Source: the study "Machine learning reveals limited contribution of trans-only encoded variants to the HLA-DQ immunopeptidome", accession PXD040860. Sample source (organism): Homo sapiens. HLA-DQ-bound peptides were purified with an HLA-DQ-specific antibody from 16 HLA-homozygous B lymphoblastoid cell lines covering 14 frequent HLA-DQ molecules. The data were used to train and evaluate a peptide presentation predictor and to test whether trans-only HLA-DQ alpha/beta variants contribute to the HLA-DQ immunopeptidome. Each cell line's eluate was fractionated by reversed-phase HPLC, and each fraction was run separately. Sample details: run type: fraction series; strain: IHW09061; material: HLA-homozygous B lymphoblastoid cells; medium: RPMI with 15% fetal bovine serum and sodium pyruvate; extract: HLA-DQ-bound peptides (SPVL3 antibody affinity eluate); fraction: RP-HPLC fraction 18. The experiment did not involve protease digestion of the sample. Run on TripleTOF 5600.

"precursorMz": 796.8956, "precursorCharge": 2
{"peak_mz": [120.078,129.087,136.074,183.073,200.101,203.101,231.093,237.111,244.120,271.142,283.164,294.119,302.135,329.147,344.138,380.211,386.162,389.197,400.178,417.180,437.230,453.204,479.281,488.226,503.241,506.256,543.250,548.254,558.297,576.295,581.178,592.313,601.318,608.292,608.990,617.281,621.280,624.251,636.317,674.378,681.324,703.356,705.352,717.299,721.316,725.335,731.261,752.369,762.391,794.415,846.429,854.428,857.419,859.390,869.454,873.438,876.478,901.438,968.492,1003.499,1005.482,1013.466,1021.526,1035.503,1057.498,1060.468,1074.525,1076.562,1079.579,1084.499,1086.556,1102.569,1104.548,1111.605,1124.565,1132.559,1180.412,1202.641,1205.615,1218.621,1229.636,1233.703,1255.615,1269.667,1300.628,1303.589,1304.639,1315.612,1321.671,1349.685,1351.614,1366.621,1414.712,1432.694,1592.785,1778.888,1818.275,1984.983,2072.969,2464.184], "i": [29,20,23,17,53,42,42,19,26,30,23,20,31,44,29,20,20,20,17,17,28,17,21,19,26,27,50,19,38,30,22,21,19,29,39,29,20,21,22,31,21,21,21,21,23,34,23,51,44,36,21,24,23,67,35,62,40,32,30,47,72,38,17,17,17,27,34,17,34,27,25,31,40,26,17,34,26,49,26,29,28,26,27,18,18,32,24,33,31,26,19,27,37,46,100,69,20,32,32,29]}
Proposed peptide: TEAQKGFQDVEAQAA, 0.99
Chemical formula: C67H105N19O26; Theoretical neutral mass: 1591.7478 Da; Error: +18.1 ppm; Bonds covered: 8 of 14; From protein: Bone marrow stromal antigen 2 (BST2, Q10589); Taxon: Homo sapiens; Stretches of unproven order: T1-A3, Q4-K5, G6-F7, Q8-D9, E11-A12
Peak labels: 203.101 [a2], 271.142 [y3-H2O], 302.135 [b3], 329.147 [int(EAQ)], 503.241 [b9 2+], 558.297 [b5], 608.292 [b11-H2O 2+], 752.369 [b14 2+], 762.391 [b7], 873.438 [b8-NH3], 1005.482 [b9], 1035.503 [y10], 1076.562 [a10], 1086.556 [b10-H2O], 1104.548 [b10], 1304.639 [b12], 1414.712 [b13-H2O], 1432.694 [b13], 1592.785 [parent]